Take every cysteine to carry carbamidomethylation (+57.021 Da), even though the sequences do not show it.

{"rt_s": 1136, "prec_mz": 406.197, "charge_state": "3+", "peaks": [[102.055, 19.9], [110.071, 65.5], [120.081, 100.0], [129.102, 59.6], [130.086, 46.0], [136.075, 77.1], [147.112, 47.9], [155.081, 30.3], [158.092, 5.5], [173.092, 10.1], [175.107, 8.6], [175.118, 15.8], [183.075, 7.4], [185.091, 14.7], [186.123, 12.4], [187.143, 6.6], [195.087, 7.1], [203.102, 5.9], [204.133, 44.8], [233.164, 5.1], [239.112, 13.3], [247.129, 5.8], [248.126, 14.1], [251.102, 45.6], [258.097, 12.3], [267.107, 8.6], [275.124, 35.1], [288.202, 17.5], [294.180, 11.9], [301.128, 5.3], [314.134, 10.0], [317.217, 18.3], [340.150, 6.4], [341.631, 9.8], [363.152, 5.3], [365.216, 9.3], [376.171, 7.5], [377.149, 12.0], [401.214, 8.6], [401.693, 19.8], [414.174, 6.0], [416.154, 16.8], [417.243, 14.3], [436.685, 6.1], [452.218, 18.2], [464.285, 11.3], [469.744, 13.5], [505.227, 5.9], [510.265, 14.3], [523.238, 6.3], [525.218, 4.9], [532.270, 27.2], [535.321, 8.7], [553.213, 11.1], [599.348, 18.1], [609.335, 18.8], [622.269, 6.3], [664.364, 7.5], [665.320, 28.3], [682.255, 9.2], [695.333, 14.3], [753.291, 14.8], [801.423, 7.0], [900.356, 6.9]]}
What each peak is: Imm-F 120.081 | Imm-Y 136.075 | Imm-H 110.071 | y1-H2O 129.102 | y1 147.112 | y1-NH3 130.086 | a2 251.102 | y2 204.133 | int(HH) 275.124 | Imm-E 102.055 | y3 317.217 | b3 416.154 | b6 753.291 | y8++ 469.744 | int(HE-CO) 239.112 | y2-H2O 186.123 | b6++ 377.149 | y4 464.285 | b4 553.213 | b5++ 341.631 | b5 682.255 | y5 535.321 | y7++ 401.214 | int(HE) 267.107 | y6 664.364 | y7 801.423 | b7 900.356 | int(HH-CO) 247.129 | int(YH) 301.128 | a4 525.218
Proposed sequence: DYHHEAFLGK
Match confidence: 0.99
PTMs: none; Formula: C56H77N15O16; Monoisotopic mass: 1215.5673 Da; Share of listed intensity explained: 64%; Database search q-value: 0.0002; Protein: 45 kDa calcium-binding protein (LOC116293899, A0A6P8HX42); Protein positions: 78-87; Measured neutral mass: 1215.569 Da; Residues the ladder does not order: D1-Y2

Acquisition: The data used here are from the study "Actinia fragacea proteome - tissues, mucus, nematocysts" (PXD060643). The specimen is from Actinia fragacea. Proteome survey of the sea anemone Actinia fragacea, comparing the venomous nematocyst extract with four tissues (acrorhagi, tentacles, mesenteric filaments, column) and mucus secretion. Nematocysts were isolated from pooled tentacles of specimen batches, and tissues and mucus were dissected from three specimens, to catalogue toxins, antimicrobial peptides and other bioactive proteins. Recorded for this sample: extract: SDT buffer protein extract, trypsin digest. Protein digestion was performed with trypsin. Instrument used: Q Exactive HF.